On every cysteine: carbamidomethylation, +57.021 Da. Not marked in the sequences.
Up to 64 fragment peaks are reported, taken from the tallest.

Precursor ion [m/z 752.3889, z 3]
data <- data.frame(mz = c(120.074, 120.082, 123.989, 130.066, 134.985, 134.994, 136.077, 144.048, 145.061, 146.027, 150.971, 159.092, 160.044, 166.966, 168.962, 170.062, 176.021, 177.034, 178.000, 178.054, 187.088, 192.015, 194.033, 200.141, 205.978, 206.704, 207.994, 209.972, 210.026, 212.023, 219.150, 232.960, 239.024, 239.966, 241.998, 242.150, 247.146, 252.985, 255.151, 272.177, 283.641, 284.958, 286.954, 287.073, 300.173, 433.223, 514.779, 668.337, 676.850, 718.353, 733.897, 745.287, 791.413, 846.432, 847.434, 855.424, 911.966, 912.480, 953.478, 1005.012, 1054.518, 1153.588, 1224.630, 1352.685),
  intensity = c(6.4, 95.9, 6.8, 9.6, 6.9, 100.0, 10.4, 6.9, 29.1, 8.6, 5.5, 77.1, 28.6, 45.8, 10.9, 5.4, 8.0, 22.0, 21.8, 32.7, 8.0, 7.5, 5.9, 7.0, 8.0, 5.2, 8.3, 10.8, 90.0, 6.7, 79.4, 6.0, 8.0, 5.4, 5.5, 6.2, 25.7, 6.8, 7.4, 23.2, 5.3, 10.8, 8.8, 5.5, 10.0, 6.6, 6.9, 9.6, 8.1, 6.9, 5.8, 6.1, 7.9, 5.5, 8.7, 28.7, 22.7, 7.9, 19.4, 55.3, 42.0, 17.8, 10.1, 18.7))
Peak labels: [(120.082, "imm. F"), (219.150, "a2"), (159.092, "imm. W"), (1005.012, "y17 2+"), (1054.518, "y9"), (855.424, "y15 2+"), (247.146, "b2"), (272.177, "internal WL-CO"), (911.966, "y16 2+"), (953.478, "y8"), (1352.685, "y12"), (1153.588, "y10"), (1224.630, "y11"), (300.173, "internal WL"), (668.337, "y12-NH3 2+"), (676.850, "y12 2+"), (433.223, "b3"), (242.150, "internal IQ"), (846.432, "y15-H2O 2+")]
Putative peptide: FVWLEDIQAVTGETFRTDK
Match probability: 90%
Mods: none; Molecular formula: C103H155N25O32; Calculated monoisotopic mass: 2254.1270 Da; Precursor error: +7.9 ppm; Share of listed intensity explained: 47%; Protein: Nuclear exosome regulator NRDE2 (NRDE2, Q9H7Z3); Taxon: Homo sapiens; Observed mass: 2254.145 Da; Order not shown by the fragments: F1-V2, E5-I7, G12-K19

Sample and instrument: Source organism: Homo sapiens. Sample conditions: strain: HEK293; material: cells; method: affinity purification LC-MS/MS, Q Exactive; treatment: Nematostella GW182 full-length bait. Proteins were proteolysed with trypsin. Ion dissociation was performed by HCD.